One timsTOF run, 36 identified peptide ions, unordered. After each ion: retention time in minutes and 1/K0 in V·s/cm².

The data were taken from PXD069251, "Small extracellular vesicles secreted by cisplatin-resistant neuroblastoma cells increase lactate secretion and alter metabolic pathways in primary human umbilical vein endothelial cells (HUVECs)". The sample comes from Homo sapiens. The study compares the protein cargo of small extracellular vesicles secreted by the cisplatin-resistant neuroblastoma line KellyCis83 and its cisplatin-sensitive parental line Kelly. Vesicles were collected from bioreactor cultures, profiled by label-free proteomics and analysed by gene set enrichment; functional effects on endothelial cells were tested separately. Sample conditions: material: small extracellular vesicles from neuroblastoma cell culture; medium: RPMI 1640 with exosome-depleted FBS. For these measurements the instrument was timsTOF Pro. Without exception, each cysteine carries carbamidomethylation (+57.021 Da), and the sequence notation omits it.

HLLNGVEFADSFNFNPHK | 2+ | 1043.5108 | 38.3 min | 1.240
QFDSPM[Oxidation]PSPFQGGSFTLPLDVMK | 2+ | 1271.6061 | 53.8 min | 1.348
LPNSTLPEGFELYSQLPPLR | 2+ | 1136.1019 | 51.9 min | 1.249
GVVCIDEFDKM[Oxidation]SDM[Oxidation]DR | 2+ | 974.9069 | 26.6 min | 1.103
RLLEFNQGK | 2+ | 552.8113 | 17.3 min | 0.877
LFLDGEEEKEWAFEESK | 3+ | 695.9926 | 38.7 min | 0.925
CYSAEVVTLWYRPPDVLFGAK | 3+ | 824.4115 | 51.6 min | 0.962
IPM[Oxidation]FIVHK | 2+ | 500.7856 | 22.3 min | 0.829
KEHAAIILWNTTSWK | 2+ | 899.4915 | 32.7 min | 1.114
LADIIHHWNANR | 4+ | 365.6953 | 21.4 min | 0.737
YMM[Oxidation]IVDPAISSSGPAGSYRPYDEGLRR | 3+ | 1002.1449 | 34.0 min | 1.058
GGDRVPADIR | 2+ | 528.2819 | 12.1 min | 0.873
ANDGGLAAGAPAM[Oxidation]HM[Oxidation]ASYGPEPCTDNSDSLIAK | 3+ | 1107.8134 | 27.5 min | 1.077
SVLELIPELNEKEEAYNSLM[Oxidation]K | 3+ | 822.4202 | 44.4 min | 1.058
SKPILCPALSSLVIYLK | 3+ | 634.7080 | 51.0 min | 0.939
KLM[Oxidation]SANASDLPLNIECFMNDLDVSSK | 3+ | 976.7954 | 54.5 min | 1.004
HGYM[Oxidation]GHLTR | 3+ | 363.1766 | 8.7 min | 0.747
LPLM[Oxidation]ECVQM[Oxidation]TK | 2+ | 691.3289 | 21.4 min | 0.991
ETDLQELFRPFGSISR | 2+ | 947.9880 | 47.4 min | 1.144
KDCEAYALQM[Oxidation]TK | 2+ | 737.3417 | 12.7 min | 0.990
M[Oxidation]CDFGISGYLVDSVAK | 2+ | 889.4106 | 44.3 min | 1.113
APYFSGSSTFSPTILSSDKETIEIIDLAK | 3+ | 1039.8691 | 52.6 min | 1.091
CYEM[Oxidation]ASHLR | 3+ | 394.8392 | 9.8 min | 0.730
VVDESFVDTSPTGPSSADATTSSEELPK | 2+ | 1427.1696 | 32.9 min | 1.326
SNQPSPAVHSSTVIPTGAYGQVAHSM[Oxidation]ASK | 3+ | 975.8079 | 22.5 min | 1.181
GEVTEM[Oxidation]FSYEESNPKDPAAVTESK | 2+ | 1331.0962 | 25.8 min | 1.271
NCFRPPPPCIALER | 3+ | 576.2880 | 27.6 min | 0.782
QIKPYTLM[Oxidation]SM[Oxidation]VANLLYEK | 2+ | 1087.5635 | 41.9 min | 1.247
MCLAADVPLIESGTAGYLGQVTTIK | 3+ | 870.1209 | 54.0 min | 1.116
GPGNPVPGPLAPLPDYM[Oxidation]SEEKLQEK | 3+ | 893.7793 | 35.2 min | 1.000
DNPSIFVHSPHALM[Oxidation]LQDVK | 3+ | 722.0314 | 32.4 min | 0.961
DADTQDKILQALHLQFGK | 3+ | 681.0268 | 44.6 min | 0.929
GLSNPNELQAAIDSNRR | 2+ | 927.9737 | 25.9 min | 1.144
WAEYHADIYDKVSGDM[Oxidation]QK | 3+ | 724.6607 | 23.8 min | 0.947
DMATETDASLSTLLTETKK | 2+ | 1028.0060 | 41.6 min | 1.287
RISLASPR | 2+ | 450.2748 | 12.0 min | 0.827